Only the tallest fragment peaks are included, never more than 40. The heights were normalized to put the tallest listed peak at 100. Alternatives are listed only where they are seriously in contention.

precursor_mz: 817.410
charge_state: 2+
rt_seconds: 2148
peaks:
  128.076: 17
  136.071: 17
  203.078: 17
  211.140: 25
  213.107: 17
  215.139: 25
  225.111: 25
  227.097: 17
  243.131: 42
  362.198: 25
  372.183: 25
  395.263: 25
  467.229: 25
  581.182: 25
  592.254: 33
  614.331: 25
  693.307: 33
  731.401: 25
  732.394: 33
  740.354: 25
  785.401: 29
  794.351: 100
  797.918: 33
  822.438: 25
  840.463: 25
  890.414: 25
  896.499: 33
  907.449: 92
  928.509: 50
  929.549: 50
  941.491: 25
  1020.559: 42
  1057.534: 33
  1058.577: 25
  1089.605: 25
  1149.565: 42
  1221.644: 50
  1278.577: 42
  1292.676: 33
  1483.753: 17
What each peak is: 592.254 [y4], 693.307 [y5], 794.351 [y6], 907.449 [y7], 1149.565 [y9], 1278.577 [y10], 243.131 [b2], 840.463 [b7], 890.414 [y7-NH3], 215.139 [a2]
Proposed peptide: ELLEELLTTQC[Propionamide]DR
Match probability: 0.99
Molecular formula: C68H116N18O26S
Monoisotopic mass: 1632.8029 Da
Backbone bonds with an ion: 7 of 12
Residues the ladder does not order: E1-L2, E5-L6, Q10-R13

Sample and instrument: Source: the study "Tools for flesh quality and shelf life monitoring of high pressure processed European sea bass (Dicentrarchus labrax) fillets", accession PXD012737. organism=Dicentrarchus labrax. Sample conditions: run type: pooled QC. Digested with trypsin. Spectrometer: TripleTOF 5600.